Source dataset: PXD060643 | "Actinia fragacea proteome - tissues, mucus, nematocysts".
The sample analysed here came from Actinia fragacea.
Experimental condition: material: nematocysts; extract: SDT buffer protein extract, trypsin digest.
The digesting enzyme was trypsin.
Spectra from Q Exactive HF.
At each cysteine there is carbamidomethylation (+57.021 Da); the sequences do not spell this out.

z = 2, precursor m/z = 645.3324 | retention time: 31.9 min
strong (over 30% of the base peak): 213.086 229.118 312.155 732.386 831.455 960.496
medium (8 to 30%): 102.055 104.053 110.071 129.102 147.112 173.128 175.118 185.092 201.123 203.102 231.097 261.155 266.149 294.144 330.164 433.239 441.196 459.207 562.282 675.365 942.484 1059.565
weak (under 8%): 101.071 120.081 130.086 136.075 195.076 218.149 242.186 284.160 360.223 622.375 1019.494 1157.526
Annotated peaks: 147.112 = y1 | 218.149 = y2 | 433.239 = y4 | 562.282 = y5 | 675.365 = y6 | 732.386 = y7 | 831.455 = y8 | 960.496 = y9 | 1059.565 = y10 | 231.097 = b2 | 330.164 = b3 | 459.207 = b4 | 129.102 = y1-H2O | 130.086 = y1-NH3 | 201.123 = y2-NH3 | 942.484 = y9-H2O | 213.086 = b2-H2O | 312.155 = b3-H2O | 441.196 = b4-H2O | 102.055 = a1 | 203.102 = a2 | 229.118 = int(VE)
Call: ETVEVGLENTAK (prob. 0.99)
Formula: C54H92N14O22; From protein: 15-oxoprostaglandin 13-reductase (LOC116302321, A0A6P8IL17); Residues: 321-332; Observed mass: 1288.650 Da; Stretches of unproven order: E1-T2, N9-T10